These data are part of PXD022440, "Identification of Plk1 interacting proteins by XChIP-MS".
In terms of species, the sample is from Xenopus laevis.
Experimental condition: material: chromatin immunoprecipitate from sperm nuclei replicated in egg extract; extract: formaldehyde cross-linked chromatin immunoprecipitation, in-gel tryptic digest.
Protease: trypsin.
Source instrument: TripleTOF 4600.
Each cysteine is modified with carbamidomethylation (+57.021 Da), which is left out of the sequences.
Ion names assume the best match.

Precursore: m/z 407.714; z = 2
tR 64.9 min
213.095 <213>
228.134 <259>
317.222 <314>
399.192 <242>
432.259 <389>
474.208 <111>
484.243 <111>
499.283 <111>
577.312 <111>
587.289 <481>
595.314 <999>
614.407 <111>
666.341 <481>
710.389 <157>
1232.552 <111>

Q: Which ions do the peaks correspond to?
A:
213.095: y2 +HG
474.208: y4 +FN
587.289: y5 +L
228.134: b2 +NL

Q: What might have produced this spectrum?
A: NLLFNHG
Probability: 95%
Could also be: none found

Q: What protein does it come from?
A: MICOS complex subunit mic25-a (chchd6-a, Q6AX41), residues 254 to 260 (other genes whose proteins hold it: 5).

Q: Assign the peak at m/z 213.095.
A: m/z 213.095: y2, the last 2 residues (HG), charge 1+.

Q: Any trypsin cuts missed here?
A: There are none.

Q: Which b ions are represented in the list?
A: b2.